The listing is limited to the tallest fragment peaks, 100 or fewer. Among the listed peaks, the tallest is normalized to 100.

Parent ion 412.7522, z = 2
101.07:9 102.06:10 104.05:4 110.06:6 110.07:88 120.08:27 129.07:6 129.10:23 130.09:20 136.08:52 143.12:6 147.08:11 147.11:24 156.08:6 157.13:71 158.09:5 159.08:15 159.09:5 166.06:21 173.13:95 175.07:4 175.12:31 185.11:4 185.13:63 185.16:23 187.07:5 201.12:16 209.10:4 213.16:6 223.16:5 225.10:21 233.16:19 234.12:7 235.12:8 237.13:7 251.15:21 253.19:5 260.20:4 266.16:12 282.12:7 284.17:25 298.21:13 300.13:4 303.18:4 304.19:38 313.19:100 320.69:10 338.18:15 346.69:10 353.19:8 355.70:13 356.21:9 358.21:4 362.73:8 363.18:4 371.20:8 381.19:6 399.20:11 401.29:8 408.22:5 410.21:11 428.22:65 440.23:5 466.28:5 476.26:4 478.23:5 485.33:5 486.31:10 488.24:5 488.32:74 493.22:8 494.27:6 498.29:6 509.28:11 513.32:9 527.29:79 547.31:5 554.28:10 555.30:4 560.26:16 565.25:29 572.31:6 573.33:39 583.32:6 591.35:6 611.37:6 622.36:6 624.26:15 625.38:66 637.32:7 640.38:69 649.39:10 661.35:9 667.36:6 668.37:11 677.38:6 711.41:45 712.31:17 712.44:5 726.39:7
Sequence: LAIVGSHK, firm
Mods: none
Chemical formula: C37H65N11O10
Monoisotopic mass: 823.4916 Da
Error: -2.1 ppm
Cleavages seen: 7 of 7
Species: Candida albicans
Neutral mass: 823.490 Da
Cleavage: one end was not made by the enzyme
Peak labels:
imm H 110.07
y1-H2O 129.10
y1-NH3 130.09
y1 147.11
a2 157.13
b2 185.13
y2-H2O 266.16
GSH internal 282.12
y2 284.17
b3 298.21
y6^2 320.69
y3-H2O 353.19
y7^2 356.21
y3 371.20
VGSH internal 381.19
y4-H2O 410.21
y4 428.22
y5-H2O 509.28
y5 527.29
y6-H2O 622.36
y6 640.38
y7 711.41

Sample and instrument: The digestion used trypsin. The technique used to fragment the peptides was HCD.